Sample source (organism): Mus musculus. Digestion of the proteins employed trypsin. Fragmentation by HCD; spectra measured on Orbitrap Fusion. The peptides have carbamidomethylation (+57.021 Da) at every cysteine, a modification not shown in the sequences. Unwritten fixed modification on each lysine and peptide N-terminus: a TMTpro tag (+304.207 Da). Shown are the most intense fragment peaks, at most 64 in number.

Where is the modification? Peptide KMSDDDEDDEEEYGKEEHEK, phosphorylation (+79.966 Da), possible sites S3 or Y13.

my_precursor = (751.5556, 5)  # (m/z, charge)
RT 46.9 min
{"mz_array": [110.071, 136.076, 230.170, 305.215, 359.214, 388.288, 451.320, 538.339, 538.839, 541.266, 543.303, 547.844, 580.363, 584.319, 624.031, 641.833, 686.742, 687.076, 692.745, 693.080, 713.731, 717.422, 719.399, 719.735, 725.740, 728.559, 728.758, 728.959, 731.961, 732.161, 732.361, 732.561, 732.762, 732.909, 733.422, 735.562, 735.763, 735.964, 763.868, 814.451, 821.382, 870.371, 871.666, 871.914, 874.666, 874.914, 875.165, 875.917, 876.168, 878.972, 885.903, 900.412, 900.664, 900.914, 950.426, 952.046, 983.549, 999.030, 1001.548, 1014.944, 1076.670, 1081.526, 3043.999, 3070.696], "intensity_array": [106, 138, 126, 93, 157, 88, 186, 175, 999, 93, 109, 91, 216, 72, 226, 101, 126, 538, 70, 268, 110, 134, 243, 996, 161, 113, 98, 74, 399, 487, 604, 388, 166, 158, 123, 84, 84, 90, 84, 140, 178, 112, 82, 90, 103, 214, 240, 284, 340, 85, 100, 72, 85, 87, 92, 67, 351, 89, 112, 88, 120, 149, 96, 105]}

It is on S3, making the peptide KMS[+79.9663]DDDEDDEEEYGKEEHEK. The assignment to S3 agrees with y8+++ at 543.303, y8++ at 814.451 and b9++ at 870.371, while the assignment to Y13 does not.

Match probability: 99%
Annotation:
imm H	110.071
imm Y	136.076
tag ion	305.215
y3++	359.214
y1+	451.320
y8+++	543.303
y2+	580.363
b5-H3PO4++	584.319
b6-H3PO4++	641.833
y3+	717.422
prec-H3PO4^5	731.961
prec-H3PO4^5 isotope	732.161
prec-H3PO4^5 2nd isotope	732.361
prec-H3PO4^5 3rd isotope	732.561
b8-H3PO4++	763.868
y8++	814.451
b9-H3PO4++	821.382
b9++	870.371
y9++	878.972
b10-H3PO4++	885.903
b11-H3PO4++	950.426
b12-H3PO4++	1014.944